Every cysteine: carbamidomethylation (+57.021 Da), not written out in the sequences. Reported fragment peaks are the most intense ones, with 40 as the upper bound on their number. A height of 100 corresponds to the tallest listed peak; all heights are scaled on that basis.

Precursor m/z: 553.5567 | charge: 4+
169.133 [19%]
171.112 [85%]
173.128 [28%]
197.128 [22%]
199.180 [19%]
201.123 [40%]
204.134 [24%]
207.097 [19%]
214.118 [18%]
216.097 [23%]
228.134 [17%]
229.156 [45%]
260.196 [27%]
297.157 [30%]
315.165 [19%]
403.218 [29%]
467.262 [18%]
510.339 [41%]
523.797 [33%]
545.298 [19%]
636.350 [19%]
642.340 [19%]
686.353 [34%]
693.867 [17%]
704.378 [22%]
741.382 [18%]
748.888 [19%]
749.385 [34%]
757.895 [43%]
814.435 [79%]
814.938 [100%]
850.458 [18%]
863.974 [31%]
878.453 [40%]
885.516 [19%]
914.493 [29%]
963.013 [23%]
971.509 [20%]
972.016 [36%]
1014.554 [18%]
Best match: VAVNTVIQDEKEFLDHIIK [99%]
Modified residues: none | Chemical formula: C100H163N25O31 | Calculated monoisotopic mass: 2210.1947 Da | Cleavages seen: 12 of 18
Interpreted peaks:
mz,ion
814.938,y13++ isotope
171.112,b2
814.435,y13++
757.895,y12++
510.339,y4
201.123,internal TV
972.016,y16++ isotope
749.385,y12-NH3++
863.974,y14++
297.157,internal VNT-H2O
914.493,y15++
173.128,internal TV-CO
260.196,y2
963.013,y16-NH3++
216.097,internal NT
971.509,y16++
885.516,y7
636.350,y10++
315.165,internal VNT
748.888,y12-H2O++
214.118,internal VN
467.262,b5-H2O
1014.554,y8
693.867,y11++

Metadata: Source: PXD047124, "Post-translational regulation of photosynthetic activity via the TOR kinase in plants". Organism(s): Nicotiana benthamiana. Proteins were digested with trypsin. How were the spectra acquired? On Q Exactive, using HCD.